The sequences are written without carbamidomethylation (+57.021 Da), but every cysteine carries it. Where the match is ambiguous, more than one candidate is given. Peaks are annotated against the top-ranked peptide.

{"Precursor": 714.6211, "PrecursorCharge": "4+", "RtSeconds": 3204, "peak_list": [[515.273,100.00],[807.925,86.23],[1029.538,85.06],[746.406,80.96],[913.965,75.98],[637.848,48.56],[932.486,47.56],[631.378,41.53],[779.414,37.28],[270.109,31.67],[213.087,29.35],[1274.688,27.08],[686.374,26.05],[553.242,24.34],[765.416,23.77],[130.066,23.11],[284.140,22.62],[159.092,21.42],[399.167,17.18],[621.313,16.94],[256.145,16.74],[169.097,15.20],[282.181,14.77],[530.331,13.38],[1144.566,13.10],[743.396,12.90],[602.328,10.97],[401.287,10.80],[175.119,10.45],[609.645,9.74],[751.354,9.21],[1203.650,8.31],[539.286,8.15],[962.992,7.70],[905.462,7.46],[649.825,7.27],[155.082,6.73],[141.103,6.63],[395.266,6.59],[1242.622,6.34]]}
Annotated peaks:
y8++	515.273
b15++	807.925
y8	1029.538
y6	746.406
b17++	913.965
b12++	637.848
y7	932.486
y5	631.378
b14++	779.414
internal GPD	270.109
internal PD	213.087
b12	1274.688
b13++	686.374
internal PWGPD	553.242
internal PW	284.140
Imm-W	159.092
internal DPW	399.167
y10++	621.313
internal PW-CO	256.145
b2	169.097
b3	282.181
y4	530.331
y9	1144.566
b11++	602.328
y3	401.287
y1	175.119
b17+++	609.645
b11	1203.650
y11++	649.825
internal GP	155.082
a2	141.103
b4	395.266
Top hit: PALISHLERGEAPWGPDPWDTEILR
Est. probability: 99%
Close rivals: -
Monoisotopic mass: 2854.4402 Da | Mass error: +5.3 ppm | Cleavages seen: 16 of 24 | Neutral mass: 2854.455 Da | Stretches of unproven order: P1-A2, S5-E11

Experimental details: The sample was sourced from Homo sapiens. Sample details: strain: U2OS; material: cells; method: Q Exactive HF; fraction: F5. Proteins were subjected to digestion with trypsin. MS2 fragmentation method: HCD.